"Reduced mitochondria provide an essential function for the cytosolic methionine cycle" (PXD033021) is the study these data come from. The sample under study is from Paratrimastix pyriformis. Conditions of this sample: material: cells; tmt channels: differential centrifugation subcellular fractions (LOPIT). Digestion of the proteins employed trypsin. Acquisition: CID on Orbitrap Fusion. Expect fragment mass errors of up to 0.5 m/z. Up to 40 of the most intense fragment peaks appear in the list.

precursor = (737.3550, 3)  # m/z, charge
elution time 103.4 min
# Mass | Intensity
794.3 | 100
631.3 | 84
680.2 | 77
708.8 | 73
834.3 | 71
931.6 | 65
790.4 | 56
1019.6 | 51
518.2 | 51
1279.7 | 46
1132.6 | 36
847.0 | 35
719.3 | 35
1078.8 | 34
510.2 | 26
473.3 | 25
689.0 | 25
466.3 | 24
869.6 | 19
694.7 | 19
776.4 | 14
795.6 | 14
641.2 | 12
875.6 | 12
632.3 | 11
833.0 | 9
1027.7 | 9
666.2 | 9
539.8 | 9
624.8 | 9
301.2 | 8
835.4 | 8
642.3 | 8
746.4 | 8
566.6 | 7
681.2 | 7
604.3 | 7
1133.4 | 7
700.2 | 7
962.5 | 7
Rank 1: (+229.16)-QDMDDQGLFHYIGTQGR, probability 0.99
Mods: a TMT 6/10/11-plex tag on the N-terminus
Theoretical neutral mass: 2209.0425 Da
Precursor mass error: +0.3 ppm
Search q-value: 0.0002
From protein: E3 ubiquitin-protein ligase HECTD1 (PAPYR_9172, A0ABQ8UEP8)
Residues whose order the peaks leave open: Q1-D2, T14-R17
Fragment annotation:
- 794.3: y7+
- 631.3: y6+
- 708.8: b10++
- 834.3: b5+
- 931.6: y8+
- 790.4: b11++
- 1019.6: b7+
- 518.2: y5+
- 1279.7: b9+
- 1132.6: b8+
- 847.0: b12++
- 719.3: b4+
- 473.3: b2+
- 689.0: y12++
- 466.3: y8++
- 869.6: y15++
- 776.4: y7-H2O+
- 875.6: b13++
- 632.3: y6+ 13C
- 539.8: y9++
- 624.8: y11++
- 835.4: b5+ 13C
- 746.4: y13++
- 566.6: b8++
- 604.3: b3+
- 1133.4: b8+ 13C
- 962.5: b6+